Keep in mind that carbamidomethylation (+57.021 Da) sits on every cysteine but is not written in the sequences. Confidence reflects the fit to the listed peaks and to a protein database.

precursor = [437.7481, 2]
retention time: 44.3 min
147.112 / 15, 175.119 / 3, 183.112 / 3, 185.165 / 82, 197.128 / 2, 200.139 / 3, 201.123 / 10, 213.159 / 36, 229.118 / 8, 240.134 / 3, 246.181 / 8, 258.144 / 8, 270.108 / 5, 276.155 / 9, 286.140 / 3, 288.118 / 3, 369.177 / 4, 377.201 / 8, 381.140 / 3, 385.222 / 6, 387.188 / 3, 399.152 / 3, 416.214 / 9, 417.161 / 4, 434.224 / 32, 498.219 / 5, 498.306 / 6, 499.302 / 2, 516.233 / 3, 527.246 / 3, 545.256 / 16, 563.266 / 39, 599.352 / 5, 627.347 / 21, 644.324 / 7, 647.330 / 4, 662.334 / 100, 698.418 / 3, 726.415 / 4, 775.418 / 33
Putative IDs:
- VLVEGTEK	near certain
Chemical formula: C38H67N9O14 | Calculated mass: 873.4807 Da | Precursor mass error: +1.0 ppm | Share of listed intensity explained: 82% | Bonds covered: 7 of 7 | Precursor neutral mass: 873.482 Da
Peak labels:
147.112 / 15 "y1", 175.119 / 3 "?", 183.112 / 3 "?", 185.165 / 82 "a2", 197.128 / 2 "?", 200.139 / 3 "?", 201.123 / 10 "internal VE-CO", 213.159 / 36 "b2", 229.118 / 8 "internal VE", 240.134 / 3 "?", 246.181 / 8 "?", 258.144 / 8 "y2-H2O", 270.108 / 5 "internal EGT-H2O", 276.155 / 9 "y2", 286.140 / 3 "internal VEG", 288.118 / 3 "internal EGT", 369.177 / 4 "?", 377.201 / 8 "y3", 381.140 / 3 "?", 385.222 / 6 "?", 387.188 / 3 "internal VEGT", 399.152 / 3 "?", 416.214 / 9 "y4-H2O", 417.161 / 4 "internal EGTE", 434.224 / 32 "y4", 498.219 / 5 "?", 498.306 / 6 "?", 499.302 / 2 "?", 516.233 / 3 "?", 527.246 / 3 "?", 545.256 / 16 "y5-H2O", 563.266 / 39 "y5", 599.352 / 5 "?", 627.347 / 21 "?", 644.324 / 7 "y6-H2O", 647.330 / 4 "?", 662.334 / 100 "y6", 698.418 / 3 "?", 726.415 / 4 "?", 775.418 / 33 "y7"

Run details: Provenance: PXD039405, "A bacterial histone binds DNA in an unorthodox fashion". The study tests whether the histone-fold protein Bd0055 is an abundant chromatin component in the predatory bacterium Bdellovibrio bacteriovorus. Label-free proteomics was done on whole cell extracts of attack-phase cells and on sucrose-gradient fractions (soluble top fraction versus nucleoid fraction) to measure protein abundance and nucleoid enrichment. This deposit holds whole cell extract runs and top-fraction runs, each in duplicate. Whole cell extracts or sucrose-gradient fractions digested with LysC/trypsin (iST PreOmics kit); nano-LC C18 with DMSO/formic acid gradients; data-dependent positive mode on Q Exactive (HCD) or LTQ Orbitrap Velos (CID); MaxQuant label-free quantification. The sample: organism: Bdellovibrio bacteriovorus; material: cells; extract: whole cell extract; method: Q Exactive, HCD, 120 min gradient. Proteins were digested with trypsin. Fragmentation mode: HCD.